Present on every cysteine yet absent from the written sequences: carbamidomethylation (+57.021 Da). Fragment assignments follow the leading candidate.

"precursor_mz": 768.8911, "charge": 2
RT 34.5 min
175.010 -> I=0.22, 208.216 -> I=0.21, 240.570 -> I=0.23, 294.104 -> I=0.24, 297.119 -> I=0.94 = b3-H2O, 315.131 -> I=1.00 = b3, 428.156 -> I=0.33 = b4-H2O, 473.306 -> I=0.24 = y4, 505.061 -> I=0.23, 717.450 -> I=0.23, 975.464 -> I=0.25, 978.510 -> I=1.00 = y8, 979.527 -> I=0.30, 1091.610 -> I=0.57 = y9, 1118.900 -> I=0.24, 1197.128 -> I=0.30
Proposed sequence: EANMLYENVNVLK, probability 90%
Mods: none
Elemental formula: C67H109N17O22S
Neutral mass: 1535.768 Da

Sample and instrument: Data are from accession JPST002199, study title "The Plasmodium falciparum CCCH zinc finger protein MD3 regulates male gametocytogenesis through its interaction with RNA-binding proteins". Conditions of this sample: organism: Plasmodium falciparum. Peptides were generated by digestion with trypsin. Ion dissociation was performed by HCD.